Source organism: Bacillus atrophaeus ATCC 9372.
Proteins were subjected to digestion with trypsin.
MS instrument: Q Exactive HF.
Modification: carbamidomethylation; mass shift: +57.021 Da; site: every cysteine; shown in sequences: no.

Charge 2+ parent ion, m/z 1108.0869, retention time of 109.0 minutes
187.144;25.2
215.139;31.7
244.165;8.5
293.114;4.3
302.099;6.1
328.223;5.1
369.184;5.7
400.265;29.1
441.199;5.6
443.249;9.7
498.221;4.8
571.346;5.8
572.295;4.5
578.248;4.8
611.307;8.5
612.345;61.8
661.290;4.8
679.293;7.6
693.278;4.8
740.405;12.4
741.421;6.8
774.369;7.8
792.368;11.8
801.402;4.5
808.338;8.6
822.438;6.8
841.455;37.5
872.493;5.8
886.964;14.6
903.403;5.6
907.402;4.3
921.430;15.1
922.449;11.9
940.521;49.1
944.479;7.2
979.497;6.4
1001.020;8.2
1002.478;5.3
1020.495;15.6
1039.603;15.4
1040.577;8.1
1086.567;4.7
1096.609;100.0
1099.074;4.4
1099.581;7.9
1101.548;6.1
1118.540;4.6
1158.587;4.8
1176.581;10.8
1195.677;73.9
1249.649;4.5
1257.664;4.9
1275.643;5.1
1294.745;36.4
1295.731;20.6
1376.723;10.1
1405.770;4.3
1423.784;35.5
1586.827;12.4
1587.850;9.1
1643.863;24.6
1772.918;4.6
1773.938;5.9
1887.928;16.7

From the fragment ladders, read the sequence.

Precursor m/z 1108.0869, charge 2+, neutral mass 2214.159 Da.

y ions in order from the C-terminus, measured from water plus a proton (19.018):
y2 244.165: +225.147 = possibly K + P (order not shown)
y3 400.265: +156.100 = R
y5 612.345: +212.080 = possibly D + P (order not shown)
y6 740.405: +128.060 = Q
y7 841.455: +101.050 = T
y8 940.521: +99.066 = V
y9 1039.603: +99.082 = V
y10 1096.609: +57.006 = G
y11 1195.677: +99.068 = V
y12 1294.745: +99.068 = V
y13 1423.784: +129.039 = E
y15 1643.863: +220.079 = possibly G + Y (order not shown)
y16 1772.918: +129.055 = E
y17 1887.928: +115.010 = D
What remains between the final y ion and the whole peptide (MH+)? 327.24 = an unassigned stretch

Reading from the N-terminal end, the b series starts at a proton (1.007):
b2 215.139: +214.132 = possibly L/I + T (order not shown)
b3 328.223: +113.084 = L/I
b4 443.249: +115.026 = D
b5 572.295: +129.046 = E
b7 792.368: +220.073 = possibly G + Y (order not shown)
b8 921.430: +129.062 = E
b9 1020.495: +99.065 = V
b 1176.581: +156.086 = possibly R, or G + V (order not shown)
b 1275.643: +99.062 = V

So far the sequence reads [214.132]LDE[220.073]EVVGVVTQ[212.080]R[225.147], with masses in place of the unread parts. L is written for L/I.

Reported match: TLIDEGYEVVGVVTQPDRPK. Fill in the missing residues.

TL weighs 214.132, for the gap of 214.132.
GY weighs 220.085, for the gap of 220.073.
PD weighs 212.080, for the gap of 212.080.
PK weighs 225.148, for the gap of 225.147.
Peptide mass: 2214.153 Da (calculated).

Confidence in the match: almost certain, 99%
Peak labels: 244.165 y2, 400.265 y3, 612.345 y5, 740.405 y6, 841.455 y7, 940.521 y8, 1039.603 y9, 1096.609 y10, 1195.677 y11, 1294.745 y12, 1423.784 y13, 1586.827 y14, 1643.863 y15, 822.438 y15++, 1772.918 y16, 886.964 y16++, 1887.928 y17, 944.479 y17++, 1001.020 y18++, 215.139 b2, 328.223 b3, 443.249 b4, 572.295 b5, 792.368 b7, 921.430 b8, 1020.495 b9, 1176.581 b11, 1275.643 b12, 1405.770 y13-H2O, 611.307 b6-H2O, 774.369 b7-H2O, 903.403 b8-H2O, 1002.478 b9-H2O, 1101.548 b10-H2O, 1158.587 b11-H2O, 187.144 a2, 1099.074 precursor-H2O++, 1099.581 precursor-NH3++, 293.114 int(YE), 302.099 int(DEG)